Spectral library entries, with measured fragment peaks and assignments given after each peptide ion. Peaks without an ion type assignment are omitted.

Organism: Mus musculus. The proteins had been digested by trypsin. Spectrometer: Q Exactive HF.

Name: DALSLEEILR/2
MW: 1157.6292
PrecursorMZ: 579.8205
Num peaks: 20
159.076 285 a2
173.128 86 int. LS-CO
175.119 170 y1
187.071 459 b2
201.123 127 int. LS
243.132 26 int. LE
272.160 32 a3
288.203 44 y2
300.155 156 b3
369.175 135 b4-H2O
387.186 74 b4
401.286 39 y3
459.207 28 int. SLEE
530.328 193 y4
659.371 397 y5
754.443 25 y6-H2O
772.455 408 y6
841.479 24 y7-H2O
859.488 999 y7
972.579 172 y8
Confidence: 0.99